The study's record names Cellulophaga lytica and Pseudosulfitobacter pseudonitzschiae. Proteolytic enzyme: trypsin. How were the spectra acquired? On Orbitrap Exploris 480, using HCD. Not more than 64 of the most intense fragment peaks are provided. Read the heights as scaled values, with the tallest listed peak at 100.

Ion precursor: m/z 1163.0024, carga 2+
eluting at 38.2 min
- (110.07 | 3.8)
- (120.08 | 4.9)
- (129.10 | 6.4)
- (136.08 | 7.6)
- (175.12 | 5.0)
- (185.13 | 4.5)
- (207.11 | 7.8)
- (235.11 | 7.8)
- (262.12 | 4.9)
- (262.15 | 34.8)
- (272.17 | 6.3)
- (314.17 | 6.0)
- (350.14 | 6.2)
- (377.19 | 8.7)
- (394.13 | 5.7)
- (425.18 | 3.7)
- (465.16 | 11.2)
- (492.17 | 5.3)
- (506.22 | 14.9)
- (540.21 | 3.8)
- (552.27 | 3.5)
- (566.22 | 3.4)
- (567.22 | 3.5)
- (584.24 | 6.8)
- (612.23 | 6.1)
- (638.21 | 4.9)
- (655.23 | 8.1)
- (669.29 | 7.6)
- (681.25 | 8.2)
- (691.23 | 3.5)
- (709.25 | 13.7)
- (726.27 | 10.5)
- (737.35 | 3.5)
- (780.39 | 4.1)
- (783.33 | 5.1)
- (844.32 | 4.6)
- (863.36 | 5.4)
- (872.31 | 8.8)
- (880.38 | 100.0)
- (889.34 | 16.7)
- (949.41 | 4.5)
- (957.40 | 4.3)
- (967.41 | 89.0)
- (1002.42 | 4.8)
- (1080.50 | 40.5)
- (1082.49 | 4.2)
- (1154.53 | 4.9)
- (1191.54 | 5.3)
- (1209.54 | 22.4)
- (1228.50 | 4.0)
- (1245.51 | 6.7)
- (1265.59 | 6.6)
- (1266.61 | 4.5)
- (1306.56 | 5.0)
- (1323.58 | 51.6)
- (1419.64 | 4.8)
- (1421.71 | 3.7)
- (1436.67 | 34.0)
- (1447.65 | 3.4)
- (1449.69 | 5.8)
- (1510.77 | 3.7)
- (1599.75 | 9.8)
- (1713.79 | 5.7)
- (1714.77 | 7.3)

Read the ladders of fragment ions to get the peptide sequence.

For precursor m/z 1163.0024 and charge 2+: neutral mass 2323.990 Da.

y series, C-terminal residue first, counted from water plus a proton (19.018):
y1 175.12: +156.10 = R
y2 262.15: +87.03 = S
y4 506.22: +244.07 = perhaps D + E, or M(+15.99) + P (order unknown)
y5 669.29: +163.07 = Y
y6 783.33: +114.04 = N
y7 880.38: +97.05 = P
y8 967.41: +87.03 = S
y9 1080.50: +113.09 = L/I
y10 1209.54: +129.04 = E
y11 1323.58: +114.04 = N
y12 1436.67: +113.09 = L/I
y13 1599.75: +163.08 = Y
y14 1713.79: +114.04 = N
Mass difference, last y ion to MH+: 611.21 = a stretch of undetermined residues

From the N-terminus, the b series, with one proton (1.007) as its origin:
b2 235.11: +234.10 = perhaps A + Y, or F + S, or H + P (order unknown)
b3 350.14: +115.03 = D
b4 465.16: +115.02 = D
b5 612.23: +147.07 = F
b6 726.27: +114.04 = N
b7 889.34: +163.07 = Y
b8 1002.42: +113.08 = L/I
b10 1245.51: +243.09 = perhaps D + Q, or E + N, or G + W (order unknown)

Partial sequence: (234.10 Da)DDFNYLNELSPNY(244.07 Da)SR. L stands for leucine or isoleucine, which have the same mass.

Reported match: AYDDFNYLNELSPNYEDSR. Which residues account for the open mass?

234.10 Da is AY, whose residues add up to 234.100.
244.07 Da is ED, whose residues add up to 244.070.
Calculated mass 2323.987 Da; observed 2323.990 Da.

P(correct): 99%
Peak assignments: 120.08 immonium F, 136.08 immonium Y, 175.12 y1, 207.11 a2, 235.11 b2, 262.12 internal-FN, 262.15 y2, 350.14 b3, 394.13 internal-YDD, 425.18 internal-FNY, 465.16 b4, 492.17 internal-DDFN, 506.22 y4, 540.21 internal-DFNY, 584.24 a5, 612.23 b5, 669.29 y5, 709.25 b6-NH3, 726.27 b6, 783.33 y6, 863.36 y7-NH3, 872.31 b7-NH3, 880.38 y7, 889.34 b7, 967.41 y8, 1002.42 b8, 1080.50 y9, 1191.54 y10-H2O, 1209.54 y10, 1245.51 b10, 1306.56 y11-NH3, 1323.58 y11, 1419.64 y12-NH3, 1436.67 y12, 1599.75 y13, 1713.79 y14